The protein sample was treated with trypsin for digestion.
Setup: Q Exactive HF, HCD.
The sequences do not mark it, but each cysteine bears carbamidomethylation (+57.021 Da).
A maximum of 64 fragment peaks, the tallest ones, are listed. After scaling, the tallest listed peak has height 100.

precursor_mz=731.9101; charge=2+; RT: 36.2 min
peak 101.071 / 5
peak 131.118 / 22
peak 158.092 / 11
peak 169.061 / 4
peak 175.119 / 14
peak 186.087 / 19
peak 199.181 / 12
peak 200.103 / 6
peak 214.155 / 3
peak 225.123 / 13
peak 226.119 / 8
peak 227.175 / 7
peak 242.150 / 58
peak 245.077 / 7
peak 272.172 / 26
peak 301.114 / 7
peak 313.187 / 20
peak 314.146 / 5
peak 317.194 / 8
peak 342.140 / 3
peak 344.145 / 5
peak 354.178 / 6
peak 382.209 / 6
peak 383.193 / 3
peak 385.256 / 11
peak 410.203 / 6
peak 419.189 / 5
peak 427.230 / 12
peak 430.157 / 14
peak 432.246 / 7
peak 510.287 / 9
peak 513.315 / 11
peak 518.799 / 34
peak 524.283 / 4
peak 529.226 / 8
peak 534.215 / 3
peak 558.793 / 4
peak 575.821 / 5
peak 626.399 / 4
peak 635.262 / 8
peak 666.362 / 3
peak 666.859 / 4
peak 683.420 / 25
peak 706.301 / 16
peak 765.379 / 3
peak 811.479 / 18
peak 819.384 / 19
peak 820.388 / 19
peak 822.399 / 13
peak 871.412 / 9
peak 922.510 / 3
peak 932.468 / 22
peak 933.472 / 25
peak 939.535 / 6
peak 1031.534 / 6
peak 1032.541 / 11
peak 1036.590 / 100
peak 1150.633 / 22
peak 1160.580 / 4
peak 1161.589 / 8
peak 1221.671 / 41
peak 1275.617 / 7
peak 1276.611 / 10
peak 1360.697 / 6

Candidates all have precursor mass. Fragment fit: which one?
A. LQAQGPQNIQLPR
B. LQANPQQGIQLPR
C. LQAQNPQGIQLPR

Option B. Matched b and y ions: 10 for A, 17 for B and 12 for C.

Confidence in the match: 99%
Peaks accounted for:
101.071  imm(Q)
158.092  y1-NH3
175.119  y1
186.087  int. AN
200.103  int. QA
214.155  a2
225.123  b2-NH3
226.119  int. PQ
242.150  b2
272.172  y2
313.187  b3
314.146  int. QAN
354.178  int. PQQ
385.256  y3
410.203  b4-NH3
427.230  b4
510.287  y9-NH3++
513.315  y4
518.799  y9++
524.283  b5
575.821  y10++
626.399  y5
666.859  y12-NH3++
683.420  y6
811.479  y7
820.388  b8-NH3
922.510  y8-NH3
933.472  b9-NH3
939.535  y8
1036.590  y9
1150.633  y10
1221.671  y11